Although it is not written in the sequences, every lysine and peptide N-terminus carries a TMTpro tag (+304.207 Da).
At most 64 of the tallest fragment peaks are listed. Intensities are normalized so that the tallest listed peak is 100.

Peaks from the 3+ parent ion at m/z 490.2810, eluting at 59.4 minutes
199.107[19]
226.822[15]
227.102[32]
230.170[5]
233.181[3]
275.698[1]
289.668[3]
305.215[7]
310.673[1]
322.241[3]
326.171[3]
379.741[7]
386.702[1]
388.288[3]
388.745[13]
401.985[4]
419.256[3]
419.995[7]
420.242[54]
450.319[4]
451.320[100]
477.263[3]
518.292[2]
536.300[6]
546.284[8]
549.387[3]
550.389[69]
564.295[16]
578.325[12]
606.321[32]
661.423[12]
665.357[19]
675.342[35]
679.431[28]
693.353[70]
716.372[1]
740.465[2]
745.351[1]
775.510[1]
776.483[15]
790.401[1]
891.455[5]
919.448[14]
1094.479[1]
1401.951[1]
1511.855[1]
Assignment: DWSPEVK 99%
Modified residues: only the fixed ones
Precursor error: -0.5 ppm
Share of listed intensity explained: 85%
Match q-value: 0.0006
Source protein: Putative carboxypeptidase (Bd1776, Q6MM67)
Species: Bdellovibrio bacteriovorus
Neutral mass: 1467.821 Da
Fragment matches: 199.107 -> int(PE-28), 227.102 -> int(PE), 275.698 -> y2^2, 305.215 -> cleaved tag, 326.171 -> int(PEV), 379.741 -> y4-18^2, 388.745 -> y4^2, 420.242 -> b1, 451.320 -> y1, 550.389 -> y2, 578.325 -> a2, 606.321 -> b2, 661.423 -> y3-18, 665.357 -> a3, 675.342 -> b3-18, 679.431 -> y3, 693.353 -> b3, 776.483 -> y4, 790.401 -> b4, 891.455 -> a5, 919.448 -> b5

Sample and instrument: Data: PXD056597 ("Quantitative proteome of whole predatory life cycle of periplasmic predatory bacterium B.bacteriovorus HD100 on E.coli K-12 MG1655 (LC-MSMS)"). The biological material was derived from Bdellovibrio bacteriovorus HD100. Sample conditions: strain: HD100 and K-12 MG1655; material: cell pellet; genotype: wild type; medium: Ca/HEPES buffer. Digestion enzyme: trypsin. Spectrometer: Orbitrap Fusion Lumos.